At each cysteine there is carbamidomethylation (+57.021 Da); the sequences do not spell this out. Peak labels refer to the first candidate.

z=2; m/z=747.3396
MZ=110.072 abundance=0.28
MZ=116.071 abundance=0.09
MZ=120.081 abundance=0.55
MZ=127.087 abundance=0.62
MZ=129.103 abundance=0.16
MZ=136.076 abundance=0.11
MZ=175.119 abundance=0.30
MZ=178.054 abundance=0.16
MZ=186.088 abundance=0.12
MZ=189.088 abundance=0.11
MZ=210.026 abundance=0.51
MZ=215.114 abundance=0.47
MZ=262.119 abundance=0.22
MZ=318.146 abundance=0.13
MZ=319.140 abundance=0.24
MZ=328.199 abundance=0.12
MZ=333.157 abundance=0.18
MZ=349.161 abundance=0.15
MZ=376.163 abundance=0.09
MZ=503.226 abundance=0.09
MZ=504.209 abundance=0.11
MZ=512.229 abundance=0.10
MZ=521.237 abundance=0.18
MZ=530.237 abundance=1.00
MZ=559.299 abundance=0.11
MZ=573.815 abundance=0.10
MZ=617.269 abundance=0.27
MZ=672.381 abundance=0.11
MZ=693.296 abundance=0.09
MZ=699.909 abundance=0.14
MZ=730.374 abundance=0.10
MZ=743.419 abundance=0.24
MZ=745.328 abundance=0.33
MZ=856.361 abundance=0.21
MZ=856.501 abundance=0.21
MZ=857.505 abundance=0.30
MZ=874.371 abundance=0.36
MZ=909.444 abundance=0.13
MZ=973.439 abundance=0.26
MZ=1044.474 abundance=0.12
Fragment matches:
| m/z | ion |
|---|---|
| 110.07 | Imm-H |
| 120.08 | Imm-F |
| 136.08 | Imm-Y |
| 186.09 | internal NA |
| 189.09 | b2 |
| 262.12 | internal FN |
| 318.15 | b3-H2O |
| 319.14 | y2 |
| 333.16 | internal FNA |
| 349.16 | internal PGGH |
| 376.16 | y3 |
| 503.23 | b5-H2O |
| 504.21 | b5-NH3 |
| 521.24 | b5 |
| 530.24 | y5 |
| 617.27 | y6 |
| 745.33 | y8 |
| 856.36 | y9-H2O |
| 874.37 | y9 |
| 973.44 | y10 |
| 1044.47 | y11 |
Putative peptide: TSFNAVEGASPGGHY, 0.99
PTMs: none
Calculated mass: 1492.6583 Da
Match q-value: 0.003
From protein: Short chain amide porin (NITINOP_2921, A0A0S4KUZ2)
Residues: 54-68
Taxon: Candidatus Nitrospira
Precursor neutral mass: 1492.665 Da
Order not fixed by the main ion series: T1-S2, F3-N4, G8-A9, P11-G12, H14-Y15

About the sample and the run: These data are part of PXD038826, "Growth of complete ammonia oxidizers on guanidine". The analysed material came from Candidatus Nitrospira inopinata. Proteins were subjected to digestion with trypsin. The instrument was Q Exactive HF, and the fragmentation method was HCD.